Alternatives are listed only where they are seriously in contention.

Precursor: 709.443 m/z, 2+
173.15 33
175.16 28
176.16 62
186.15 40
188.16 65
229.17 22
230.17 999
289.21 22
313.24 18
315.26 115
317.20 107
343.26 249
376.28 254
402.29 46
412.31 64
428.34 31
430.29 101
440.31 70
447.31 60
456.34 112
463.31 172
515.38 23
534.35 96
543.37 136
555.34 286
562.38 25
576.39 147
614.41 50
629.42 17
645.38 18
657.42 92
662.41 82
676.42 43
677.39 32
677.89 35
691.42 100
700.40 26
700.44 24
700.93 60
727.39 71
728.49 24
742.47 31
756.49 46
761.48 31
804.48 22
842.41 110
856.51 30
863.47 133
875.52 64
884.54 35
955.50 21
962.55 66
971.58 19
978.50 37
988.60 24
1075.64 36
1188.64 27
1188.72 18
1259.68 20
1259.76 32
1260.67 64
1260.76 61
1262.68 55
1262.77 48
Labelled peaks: 230.17 [intact tag], 376.28 [y1], 343.26 [b1], 543.37 [b3], 315.26 [a1], 456.34 [b2], 430.29 [y2-NH3], 534.35 [y3], 657.42 [b4], 662.41 [y4], 962.55 [y7], 875.52 [y6], 700.93 [parent-NH3(2+)], 447.31 [y2], 756.49 [b5], 1075.64 [y8], 884.54 [b6], 761.48 [y5], 428.34 [a2], 728.49 [a5], 700.44 [parent-H2O(2+)], 515.38 [a3], 971.58 [b7], 645.38 [y4-NH3], 629.42 [a4]
Peptide call: (tmt)-LISNVQSAK(tmt)
ID confidence: 99%
Theoretical neutral mass: 1416.8706 Da
Share of listed intensity explained: 55%
Neutral mass: 1416.871 Da
Order not fixed by the main ion series: none

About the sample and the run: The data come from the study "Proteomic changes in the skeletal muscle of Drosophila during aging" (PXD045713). Source species: Drosophila melanogaster. The sample: run type: fraction series; strain: w1118; material: thorax (skeletal muscle), male; mixed conditions: age 1 week and 8 weeks; fraction: 7. Enzyme used for proteolysis: trypsin. Fragment spectra were generated by HCD and measured on Orbitrap Fusion.